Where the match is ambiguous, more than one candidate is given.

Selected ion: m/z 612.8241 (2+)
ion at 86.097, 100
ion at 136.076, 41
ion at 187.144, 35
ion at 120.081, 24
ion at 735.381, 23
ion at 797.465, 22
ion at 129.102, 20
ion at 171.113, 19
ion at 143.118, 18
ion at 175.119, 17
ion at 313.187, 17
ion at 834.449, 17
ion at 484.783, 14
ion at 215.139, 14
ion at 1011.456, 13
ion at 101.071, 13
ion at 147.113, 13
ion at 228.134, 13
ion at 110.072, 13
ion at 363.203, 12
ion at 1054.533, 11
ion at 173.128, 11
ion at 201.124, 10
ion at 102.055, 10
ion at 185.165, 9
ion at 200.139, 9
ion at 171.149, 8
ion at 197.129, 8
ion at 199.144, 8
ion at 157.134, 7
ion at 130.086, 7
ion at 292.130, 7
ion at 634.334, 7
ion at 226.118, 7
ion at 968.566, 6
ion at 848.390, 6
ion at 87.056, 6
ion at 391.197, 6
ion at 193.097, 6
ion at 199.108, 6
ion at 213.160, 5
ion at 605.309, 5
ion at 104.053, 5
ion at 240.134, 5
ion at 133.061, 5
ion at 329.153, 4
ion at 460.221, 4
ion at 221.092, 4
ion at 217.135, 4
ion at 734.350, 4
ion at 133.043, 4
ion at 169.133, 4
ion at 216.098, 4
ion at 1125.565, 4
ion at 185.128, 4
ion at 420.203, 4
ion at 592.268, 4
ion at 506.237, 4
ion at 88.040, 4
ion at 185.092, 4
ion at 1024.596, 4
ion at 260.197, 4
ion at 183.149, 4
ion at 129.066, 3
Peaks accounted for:
175.119: y1 +R
420.203: y3 +MN
634.334: y5 +TL
735.381: y6 +T
834.449: y7 +V
1054.533: y9 +GY
1125.565: y10 +A
171.113: b2 +VA
228.134: b3 +G
391.197: b4 +Y
143.118: a2
200.139: a3
363.203: a4
101.071: internal-AG-CO
129.066: internal-AG
173.128: internal-VT-CO
187.144: internal-TL-CO
193.097: internal-GY-CO
197.129: internal-TL-H2O
201.124: internal-VT
215.139: internal-TL
221.092: internal-GY
292.130: internal-AGY
460.221: internal-TLMN
86.097: imm(L/I)
87.056: imm(N)
104.053: imm(M)
136.076: imm(Y)
Sequence: VAGYVTTLMNR - 99%
Monoisotopic mass: 1223.6332 Da | Precursor error: +0.3 ppm | Matched intensity: 60% | Cleavages seen: 8 of 10 | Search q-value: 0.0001 | From protein: Ribosomal protein S17 (GL50803_006135, A8BRG5) | Position in protein: 53-63 | Taxon: Giardia intestinalis

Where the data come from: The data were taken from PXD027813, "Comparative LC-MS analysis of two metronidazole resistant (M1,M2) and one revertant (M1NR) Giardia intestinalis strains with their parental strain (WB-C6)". organism=Giardia lamblia ATCC 50803. Proteomic comparison of two UV-mutagenesis-derived, in vitro selected metronidazole-resistant Giardia intestinalis lines (M1, M2) and a spontaneous sensitive revertant (M1NR) with their parental line WB-C6, to find changes underlying metronidazole resistance. Four replicates per line were grown without metronidazole; M1 was also grown with 20 µM metronidazole. Experimental condition: material: trophozoite cells; medium: TYI-S-33; strain: WB-C6; genotype: parental, metronidazole sensitive. Proteolysis: trypsin. Which instrument and fragmentation? Q Exactive Plus and HCD.